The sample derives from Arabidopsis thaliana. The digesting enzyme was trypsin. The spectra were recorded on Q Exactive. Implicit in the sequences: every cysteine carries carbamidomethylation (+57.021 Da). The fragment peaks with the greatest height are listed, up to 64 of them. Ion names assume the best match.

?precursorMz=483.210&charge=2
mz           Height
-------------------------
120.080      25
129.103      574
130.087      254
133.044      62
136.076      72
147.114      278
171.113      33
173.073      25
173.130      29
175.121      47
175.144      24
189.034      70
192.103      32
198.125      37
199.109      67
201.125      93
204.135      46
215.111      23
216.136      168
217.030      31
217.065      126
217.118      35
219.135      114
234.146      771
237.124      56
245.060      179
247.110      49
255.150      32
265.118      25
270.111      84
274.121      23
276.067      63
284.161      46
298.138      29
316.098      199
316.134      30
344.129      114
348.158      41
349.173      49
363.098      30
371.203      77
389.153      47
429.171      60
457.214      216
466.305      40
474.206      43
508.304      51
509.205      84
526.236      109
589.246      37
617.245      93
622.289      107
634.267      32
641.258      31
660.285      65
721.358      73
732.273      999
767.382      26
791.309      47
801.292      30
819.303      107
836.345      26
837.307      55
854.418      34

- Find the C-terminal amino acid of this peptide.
  Lysine, written K.

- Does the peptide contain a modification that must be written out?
  Yes, the peptide has oxidation on M1 and dehydration on D2.

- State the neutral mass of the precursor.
  The neutral mass is 964.405 Da, from (m/z − 1.00728) × 2.

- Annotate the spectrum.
  147.114 y1+ +K, 234.146 y2+ +S, 349.173 y3+ +D, 509.205 y4+ +C, 622.289 y5+ +L, 721.358 y6+ +V, 245.060 b2+ +M(ox)D(-h2o), 344.129 b3+ +V, 457.214 b4+ +L, 617.245 b5+ +C, 732.273 b6+ +D, 819.303 b7+ +S, 129.103 y1-H2O+, 130.087 y1-NH3+, 216.136 y2-H2O+, 217.118 y2-NH3+, 801.292 b7-H2O+, 217.065 a2+, 316.134 a3+, 589.246 a5+, 791.309 a7+, 474.206 p-H2O++, 274.121 LC internal, 276.067 CD internal, 363.098 CDS internal, 389.153 LCD internal, 133.044 Imm-C(cam)

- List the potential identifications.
  M(ox)D(-h2o)VLCDSK
Posterior probability: 90%